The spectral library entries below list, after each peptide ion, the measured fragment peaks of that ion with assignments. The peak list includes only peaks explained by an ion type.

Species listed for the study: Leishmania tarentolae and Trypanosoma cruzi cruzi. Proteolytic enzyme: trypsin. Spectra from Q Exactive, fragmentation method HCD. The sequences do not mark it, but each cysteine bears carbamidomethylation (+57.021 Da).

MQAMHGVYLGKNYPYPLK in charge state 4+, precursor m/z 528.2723
1079.593; 169 = y9
894.467; 240 = y7
780.427; 208 = y6
617.365; 581 = y5
520.312; 177 = y4
397.162; 86 = int. AMHG
357.249; 1000 = y3
340.146; 80 = int. AMH
339.239; 73 = y3-H2O
331.143; 142 = b3
320.161; 71 = int. GVY
261.124; 101 = int. YP
260.196; 113 = y2
260.106; 248 = b2
243.079; 157 = b2-NH3
233.128; 274 = int. YP-CO
211.145; 172 = int. PL
195.087; 66 = int. HG
186.124; 239 = int. GK
183.149; 242 = int. PL-CO
147.113; 476 = y1
Certainty: almost certain

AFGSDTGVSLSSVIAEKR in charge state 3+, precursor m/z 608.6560
1245.711; 82 = y12
1188.693; 45 = y11
1089.627; 459 = y10
1002.598; 133 = y9
889.510; 373 = y8
803.428; 103 = y16^2+
802.478; 174 = y7
774.918; 28 = y15^2+
715.444; 73 = y6
673.882; 34 = y13^2+
623.363; 43 = y12^2+
616.378; 209 = y5
545.317; 49 = y10^2+
503.295; 179 = y4
432.257; 46 = y3
407.157; 28 = int. FGSD
361.135; 58 = int. GSDT
345.180; 33 = int. TGVS
303.214; 138 = y2
276.134; 53 = b3
260.088; 30 = int. GSD
258.145; 38 = int. EK
244.130; 24 = int. GVS
242.077; 37 = int. GSD-H2O
219.112; 286 = b2
217.083; 32 = int. DT
205.097; 58 = int. FG
191.118; 1000 = a2
175.119; 125 = y1
159.077; 24 = int. TG
157.097; 26 = int. GV
145.061; 33 = int. GS
129.102; 75 = int. GV-CO
Certainty: almost certain

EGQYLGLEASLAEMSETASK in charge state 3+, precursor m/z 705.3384
1153.547; 185 = y11
1066.504; 101 = y10
1048.494; 152 = b10
961.469; 93 = b9
953.426; 1000 = y9
935.413; 91 = y9-H2O
890.426; 179 = b8
882.386; 750 = y8
872.414; 102 = b8-H2O
864.380; 117 = y8-H2O
761.385; 170 = b7
753.345; 623 = y7
743.373; 91 = b7-H2O
648.297; 137 = b6
631.270; 67 = b6-NH3
630.290; 157 = b6-H2O
622.304; 740 = y6
591.278; 159 = b5
573.269; 151 = b5-H2O
535.273; 242 = y5
478.193; 91 = b4
460.182; 345 = b4-H2O
406.230; 346 = y4
371.194; 73 = int. GLEA
334.176; 69 = int. YLG
315.129; 220 = b3
305.182; 188 = y3
300.155; 137 = int. GLE
297.119; 640 = b3-H2O
272.160; 86 = int. ASL
243.134; 142 = int. LE
234.145; 346 = y2
217.081; 78 = int. SE
215.139; 131 = int. LE-CO
201.124; 145 = int. SL
201.087; 293 = int. EA
186.088; 130 = int. GQ
185.129; 132 = int. LA
173.129; 139 = int. SL-CO
173.092; 250 = int. TA
171.113; 161 = int. LG
169.061; 91 = b2-H2O
159.077; 76 = a2
147.112; 129 = y1
Certainty: almost certain